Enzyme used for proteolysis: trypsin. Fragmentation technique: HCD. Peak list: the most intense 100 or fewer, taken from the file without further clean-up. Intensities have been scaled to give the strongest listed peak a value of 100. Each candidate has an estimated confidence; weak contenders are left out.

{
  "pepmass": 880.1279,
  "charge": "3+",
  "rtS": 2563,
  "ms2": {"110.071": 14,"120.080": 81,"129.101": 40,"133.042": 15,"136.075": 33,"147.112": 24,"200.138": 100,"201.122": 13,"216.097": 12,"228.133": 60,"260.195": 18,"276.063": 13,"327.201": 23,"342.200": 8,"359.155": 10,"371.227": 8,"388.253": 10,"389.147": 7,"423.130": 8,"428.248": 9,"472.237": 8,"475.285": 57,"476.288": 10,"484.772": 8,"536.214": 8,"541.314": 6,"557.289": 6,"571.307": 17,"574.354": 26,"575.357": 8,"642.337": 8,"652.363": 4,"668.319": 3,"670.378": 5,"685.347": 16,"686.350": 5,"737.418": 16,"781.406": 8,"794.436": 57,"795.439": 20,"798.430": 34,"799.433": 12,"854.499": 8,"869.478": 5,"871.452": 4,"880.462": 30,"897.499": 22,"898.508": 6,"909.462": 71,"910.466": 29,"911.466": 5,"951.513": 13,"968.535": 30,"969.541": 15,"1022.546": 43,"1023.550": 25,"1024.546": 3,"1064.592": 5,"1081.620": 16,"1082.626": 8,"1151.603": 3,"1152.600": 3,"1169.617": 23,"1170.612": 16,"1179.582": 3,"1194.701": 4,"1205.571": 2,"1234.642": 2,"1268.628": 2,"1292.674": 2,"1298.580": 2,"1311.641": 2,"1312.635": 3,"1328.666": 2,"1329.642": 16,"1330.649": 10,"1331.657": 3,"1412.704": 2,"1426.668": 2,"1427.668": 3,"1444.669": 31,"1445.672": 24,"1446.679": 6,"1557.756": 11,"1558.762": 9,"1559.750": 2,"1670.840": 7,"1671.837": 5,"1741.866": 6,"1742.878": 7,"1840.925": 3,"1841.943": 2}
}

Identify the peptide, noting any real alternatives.
NIVTEQLVALIDC[+57.0215]FLDGYVSQLK [0.99]

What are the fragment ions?
mz,ion
120.080,imm F
129.101,y1-H2O
133.042,imm C(cam)
136.075,imm Y
147.112,y1
200.138,a2
201.122,VT internal
216.097,SQ internal
228.133,b2
260.195,y2
276.063,DC[+57.0215] internal
327.201,b3
342.200,LID internal
359.155,TEQ internal
371.227,y3-NH3
388.253,y3
389.147,IDC[+57.0215] internal
423.130,DC[+57.0215]F internal
428.248,b4
472.237,TEQL internal
475.285,y4
476.288,y4 13C
536.214,IDC[+57.0215]F internal
557.289,b5
574.354,y5
575.357,y5 13C
668.319,b6-NH3
685.347,b6
686.350,b6 13C
737.418,y6
781.406,b7-NH3
794.436,y7
795.439,y7 13C
798.430,b7
799.433,b7 13C
897.499,b8
898.508,b8 13C
909.462,y8
910.466,y8 13C
911.466,y8 13C2
951.513,b9-NH3
968.535,b9
969.541,b9 13C
1022.546,y9
1023.550,y9 13C
1024.546,y9 13C2
1064.592,b10-NH3
1081.620,b10
1082.626,b10 13C
1151.603,y10-H2O
1152.600,y10-H2O 13C
1169.617,y10
1170.612,y10 13C
1194.701,b11
1311.641,y11-H2O
1329.642,y11
1330.649,y11 13C
1331.657,y11 13C2
1426.668,y12-H2O
1427.668,y12-H2O 13C
1444.669,y12
1445.672,y12 13C
1446.679,y12 13C2
1557.756,y13
1558.762,y13 13C
1670.840,y14
1671.837,y14 13C
1741.866,y15
1742.878,y15 13C
1840.925,y16
1841.943,y16 13C

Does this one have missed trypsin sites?
Zero missed sites.